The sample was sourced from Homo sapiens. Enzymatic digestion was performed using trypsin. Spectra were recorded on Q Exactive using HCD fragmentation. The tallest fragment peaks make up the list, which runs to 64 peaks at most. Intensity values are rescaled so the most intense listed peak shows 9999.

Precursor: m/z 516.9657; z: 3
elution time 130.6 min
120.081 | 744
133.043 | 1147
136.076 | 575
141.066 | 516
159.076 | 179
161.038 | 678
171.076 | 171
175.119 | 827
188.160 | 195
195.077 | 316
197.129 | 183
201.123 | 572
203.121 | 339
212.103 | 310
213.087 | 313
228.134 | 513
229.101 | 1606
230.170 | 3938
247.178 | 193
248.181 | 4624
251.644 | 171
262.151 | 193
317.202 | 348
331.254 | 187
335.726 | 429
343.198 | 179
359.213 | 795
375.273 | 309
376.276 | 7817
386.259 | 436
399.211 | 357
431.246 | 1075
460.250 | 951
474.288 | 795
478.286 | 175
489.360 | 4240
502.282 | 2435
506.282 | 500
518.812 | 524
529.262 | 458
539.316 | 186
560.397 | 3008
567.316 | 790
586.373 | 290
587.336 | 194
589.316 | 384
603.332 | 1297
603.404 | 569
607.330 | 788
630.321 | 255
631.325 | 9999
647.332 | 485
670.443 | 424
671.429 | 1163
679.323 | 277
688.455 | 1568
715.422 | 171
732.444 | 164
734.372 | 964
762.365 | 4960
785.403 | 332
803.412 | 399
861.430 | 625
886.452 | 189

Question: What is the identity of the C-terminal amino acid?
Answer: Lysine (K)

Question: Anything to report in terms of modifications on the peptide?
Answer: Yes, it bears a TMT 6/10/11-plex tag on the N-terminus and a TMT 6/10/11-plex tag on K10.

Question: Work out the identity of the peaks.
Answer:
228.134  VQ internal
230.170  whole tag
317.202  b1
376.276  y1
431.246  b2
474.288  a3
489.360  y2
502.282  b3
560.397  y3
603.332  a4
631.325  b4
670.443  y4-H2O
671.429  y4-NH3
688.455  y4
734.372  a5
762.365  b5
861.430  b6

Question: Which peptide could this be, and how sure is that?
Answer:
- (tmt)-SNAEMVQALK(tmt) [99%]

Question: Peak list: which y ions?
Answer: y1, y2, y3 and y4.

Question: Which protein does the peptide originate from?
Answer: Beta-1,3-galactosyl-O-glycosyl-glycoprotein beta-1,6-N-acetylglucosaminyltransferase 3 (GCNT3, O95395), residues 235 to 244.

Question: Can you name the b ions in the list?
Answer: b1, b2, b3, b4, b5 and b6.